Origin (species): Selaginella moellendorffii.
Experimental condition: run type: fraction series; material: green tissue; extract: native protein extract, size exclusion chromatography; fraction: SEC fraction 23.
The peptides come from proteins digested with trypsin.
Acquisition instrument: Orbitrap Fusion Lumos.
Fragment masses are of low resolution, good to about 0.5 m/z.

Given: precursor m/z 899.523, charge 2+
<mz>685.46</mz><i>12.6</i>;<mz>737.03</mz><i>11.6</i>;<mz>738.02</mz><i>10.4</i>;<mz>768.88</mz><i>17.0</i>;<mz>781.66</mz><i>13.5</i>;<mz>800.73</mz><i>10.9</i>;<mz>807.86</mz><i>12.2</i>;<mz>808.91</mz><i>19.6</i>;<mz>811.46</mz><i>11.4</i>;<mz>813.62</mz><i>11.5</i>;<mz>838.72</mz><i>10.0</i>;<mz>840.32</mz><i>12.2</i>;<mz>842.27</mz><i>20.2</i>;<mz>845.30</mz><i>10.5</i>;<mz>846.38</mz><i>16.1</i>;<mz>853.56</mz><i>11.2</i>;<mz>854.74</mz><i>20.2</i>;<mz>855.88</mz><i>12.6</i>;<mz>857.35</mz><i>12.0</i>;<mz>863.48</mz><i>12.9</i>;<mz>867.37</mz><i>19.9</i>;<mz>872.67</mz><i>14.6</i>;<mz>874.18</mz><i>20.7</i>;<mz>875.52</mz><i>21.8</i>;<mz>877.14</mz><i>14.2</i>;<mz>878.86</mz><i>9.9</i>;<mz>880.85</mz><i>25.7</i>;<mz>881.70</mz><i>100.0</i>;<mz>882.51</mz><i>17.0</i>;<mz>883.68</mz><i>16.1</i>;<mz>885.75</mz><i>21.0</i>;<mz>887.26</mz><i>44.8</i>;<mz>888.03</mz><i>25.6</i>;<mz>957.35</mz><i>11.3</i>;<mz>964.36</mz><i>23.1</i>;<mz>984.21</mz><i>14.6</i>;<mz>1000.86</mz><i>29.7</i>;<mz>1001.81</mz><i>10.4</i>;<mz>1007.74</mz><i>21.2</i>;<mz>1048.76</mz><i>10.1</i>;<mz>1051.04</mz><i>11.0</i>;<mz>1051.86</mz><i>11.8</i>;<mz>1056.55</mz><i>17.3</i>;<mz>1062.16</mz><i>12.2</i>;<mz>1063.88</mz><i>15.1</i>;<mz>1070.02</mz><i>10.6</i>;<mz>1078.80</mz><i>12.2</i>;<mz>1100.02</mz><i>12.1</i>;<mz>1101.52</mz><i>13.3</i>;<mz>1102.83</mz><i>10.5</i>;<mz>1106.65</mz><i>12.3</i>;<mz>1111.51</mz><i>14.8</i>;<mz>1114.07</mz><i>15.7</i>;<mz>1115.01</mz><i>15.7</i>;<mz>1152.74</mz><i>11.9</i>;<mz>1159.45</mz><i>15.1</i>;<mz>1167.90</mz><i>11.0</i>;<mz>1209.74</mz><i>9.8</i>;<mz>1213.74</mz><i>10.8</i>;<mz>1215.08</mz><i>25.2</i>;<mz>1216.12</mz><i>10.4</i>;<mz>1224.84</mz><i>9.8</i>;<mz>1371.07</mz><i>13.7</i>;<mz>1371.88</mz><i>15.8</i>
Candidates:
- DGPSAGVTLVTALVSLLGK (0.90)
Chemical formula: C80H140N20O26; Calculated mass: 1797.0248 Da; Share of listed intensity explained: 13%; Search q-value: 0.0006; Neutral mass: 1797.031 Da
Annotated peaks: 685.46 = b(8), 800.73 = y(8), 1000.86 = y(10), 1001.81 = y(10) isotope, 1051.86 = b(12)-H2O, 1114.07 = y(11), 1215.08 = y(12), 1216.12 = y(12) isotope, 1371.07 = y(14)